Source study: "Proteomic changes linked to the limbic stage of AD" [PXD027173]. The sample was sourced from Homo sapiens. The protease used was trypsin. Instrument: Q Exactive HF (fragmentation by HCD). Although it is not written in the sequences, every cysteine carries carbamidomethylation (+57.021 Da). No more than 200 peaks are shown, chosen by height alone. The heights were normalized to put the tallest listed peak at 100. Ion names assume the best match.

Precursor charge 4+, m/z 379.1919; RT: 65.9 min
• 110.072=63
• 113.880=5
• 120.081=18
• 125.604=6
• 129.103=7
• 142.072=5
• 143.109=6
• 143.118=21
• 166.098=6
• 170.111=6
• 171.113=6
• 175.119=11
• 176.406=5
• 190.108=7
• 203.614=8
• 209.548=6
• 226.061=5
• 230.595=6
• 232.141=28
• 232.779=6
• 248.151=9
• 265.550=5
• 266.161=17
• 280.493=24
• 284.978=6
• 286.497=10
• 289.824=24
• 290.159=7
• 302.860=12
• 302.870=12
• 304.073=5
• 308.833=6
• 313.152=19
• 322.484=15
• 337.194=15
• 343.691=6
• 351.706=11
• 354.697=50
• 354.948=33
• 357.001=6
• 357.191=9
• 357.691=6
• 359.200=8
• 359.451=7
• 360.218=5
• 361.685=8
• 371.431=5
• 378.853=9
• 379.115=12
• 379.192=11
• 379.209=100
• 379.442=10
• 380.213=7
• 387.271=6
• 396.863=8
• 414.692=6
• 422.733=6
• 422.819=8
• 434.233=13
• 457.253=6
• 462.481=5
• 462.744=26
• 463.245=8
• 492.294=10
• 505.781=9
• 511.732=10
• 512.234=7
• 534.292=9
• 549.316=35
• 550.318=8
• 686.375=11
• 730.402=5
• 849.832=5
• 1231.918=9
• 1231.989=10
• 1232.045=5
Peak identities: y1 +R = 175.119; y2 +G = 232.141; y3++ +F = 190.108; y4 +L = 492.294; y5 +G = 549.316; y6 +H = 686.375; y6++ = 343.691; y8++ +NL = 457.253; y9++ +P = 505.781; y10++ +G = 534.292; b2 +HK = 266.161; b7++ = 414.692; b8+++ +H = 322.484; b9++ +G = 511.732; b2-H2O = 248.151; b4-H3PO4++ = 203.614; b7-H3PO4 = 730.402; b8-H3PO4++ = 434.233; b9-H3PO4++ = 462.744; precursor-H3PO4++++ = 354.697; precursor++++ = 379.192; internal GL-CO = 143.118; internal GL = 171.113; immonium H = 110.072; immonium F = 120.081; precursor-H3PO4++++ M+1 = 354.948; precursor++++ M+1 = 379.442; b9-H3PO4++ M+1 = 463.245; b9++ M+1 = 512.234; y5 M+1 = 550.318
Likeliest peptide: HKT(+79.97)GPNLHGLFGR 0.99
PTMs: phosphorylation on T3; Calculated monoisotopic mass: 1512.7351 Da; Precursor error: +2.2 ppm; Order not fixed by the main ion series: H1-K2, N6-L7